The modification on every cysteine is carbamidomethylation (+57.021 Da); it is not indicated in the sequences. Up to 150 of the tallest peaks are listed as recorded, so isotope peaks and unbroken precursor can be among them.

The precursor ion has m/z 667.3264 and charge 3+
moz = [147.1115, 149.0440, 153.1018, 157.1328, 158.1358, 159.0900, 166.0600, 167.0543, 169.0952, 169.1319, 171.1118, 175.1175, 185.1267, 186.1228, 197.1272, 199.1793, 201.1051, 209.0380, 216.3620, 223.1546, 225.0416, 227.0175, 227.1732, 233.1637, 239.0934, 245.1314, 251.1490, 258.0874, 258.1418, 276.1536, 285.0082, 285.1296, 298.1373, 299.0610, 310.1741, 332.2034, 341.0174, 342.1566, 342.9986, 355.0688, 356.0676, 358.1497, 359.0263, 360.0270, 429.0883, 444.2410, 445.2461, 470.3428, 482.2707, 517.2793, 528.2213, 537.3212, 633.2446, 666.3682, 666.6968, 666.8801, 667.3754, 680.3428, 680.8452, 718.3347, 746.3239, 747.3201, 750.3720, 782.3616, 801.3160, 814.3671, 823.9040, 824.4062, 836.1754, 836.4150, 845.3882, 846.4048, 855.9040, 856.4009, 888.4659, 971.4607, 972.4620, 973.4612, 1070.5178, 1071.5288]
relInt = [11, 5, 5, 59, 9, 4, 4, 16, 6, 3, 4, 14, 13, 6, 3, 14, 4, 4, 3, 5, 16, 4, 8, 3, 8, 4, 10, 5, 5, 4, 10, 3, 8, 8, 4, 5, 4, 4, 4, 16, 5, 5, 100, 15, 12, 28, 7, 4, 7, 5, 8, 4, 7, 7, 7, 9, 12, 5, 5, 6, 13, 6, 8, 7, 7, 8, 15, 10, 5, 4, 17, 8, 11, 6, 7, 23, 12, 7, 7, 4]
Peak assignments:
y1	147.1115
y2	276.1536
y4	444.2410
y9	971.4607
y10	1070.5178
b2	185.1267
y2-H2O	258.1418
a2	157.1328
int. PAE	298.1373
int. GYH	358.1497
int. PMNGQ	528.2213
a2 isotope	158.1358
y4 isotope	445.2461
y9 isotope	972.4620
y9 2nd isotope	973.4612
y10 isotope	1071.5288
Proposed peptides:
#1 AIGSMGYHIVPMNGQPAEK, 90%
Calculated mass: 1998.9656 Da; Matched intensity: 27%; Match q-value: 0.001; Protein match: Uncharacterized protein (NITMOv2_2220, A0A0K2GCF0); Protein positions: 37-55; Order not shown by the fragments: A1-I2, G3-I9, P11-Q15, P16-A17

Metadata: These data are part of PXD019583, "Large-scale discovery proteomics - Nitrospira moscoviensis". The analysed material came from Nitrospira moscoviensis. Sample conditions: run type: fraction series; strain: M-1; genome: NZ_CP011801.1; material: cells; medium: NOB mineral salts medium with nitrite; setting: membrane bioreactor, steady state; extract: soluble protein fraction, high pH reversed-phase fractionated; fraction: high pH fraction 6. Proteolysis: trypsin. Instrument = Q Exactive.